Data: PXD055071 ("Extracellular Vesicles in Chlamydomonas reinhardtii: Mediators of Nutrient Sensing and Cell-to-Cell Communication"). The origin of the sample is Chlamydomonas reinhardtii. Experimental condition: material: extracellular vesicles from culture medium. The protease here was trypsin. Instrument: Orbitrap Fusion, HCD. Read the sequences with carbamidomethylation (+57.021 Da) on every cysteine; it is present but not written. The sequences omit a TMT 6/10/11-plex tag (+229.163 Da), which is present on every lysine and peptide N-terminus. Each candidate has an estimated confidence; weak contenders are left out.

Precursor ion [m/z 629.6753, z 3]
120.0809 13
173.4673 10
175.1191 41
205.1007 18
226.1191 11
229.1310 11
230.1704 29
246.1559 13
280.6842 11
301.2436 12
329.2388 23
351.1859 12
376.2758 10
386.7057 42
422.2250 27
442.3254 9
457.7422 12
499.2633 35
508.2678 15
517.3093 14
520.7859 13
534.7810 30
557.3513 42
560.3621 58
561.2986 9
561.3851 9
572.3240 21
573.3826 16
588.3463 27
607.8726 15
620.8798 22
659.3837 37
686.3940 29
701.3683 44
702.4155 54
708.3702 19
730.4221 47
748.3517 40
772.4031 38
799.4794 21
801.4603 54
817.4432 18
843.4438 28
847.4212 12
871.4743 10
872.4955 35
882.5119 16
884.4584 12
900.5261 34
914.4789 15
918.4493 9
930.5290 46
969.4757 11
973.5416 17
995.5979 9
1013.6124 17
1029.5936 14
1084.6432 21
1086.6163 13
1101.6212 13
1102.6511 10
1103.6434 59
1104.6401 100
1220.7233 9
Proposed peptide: AAAEEAAATAAAAATVAAR (near certain, 99%)
Theoretical neutral mass: 1886.0060 Da; Explained intensity: 31%; Backbone bonds with an ion: 13 of 18; Taxon: Chlamydomonas reinhardtii; Observed mass: 1886.004 Da; Order taken from the database: A1-E4, T15-A17
Ion assignments: 175.12 = y1, 229.13 = y2-NH3, 230.17 = cleaved tag, 246.16 = y2, 517.31 = y5, 572.32 = b4, 588.35 = y6, 659.38 = y7, 701.37 = b5, 730.42 = y8, 772.40 = b6, 801.46 = y9, 843.44 = b7, 872.50 = y10, 914.48 = b8, 973.54 = y11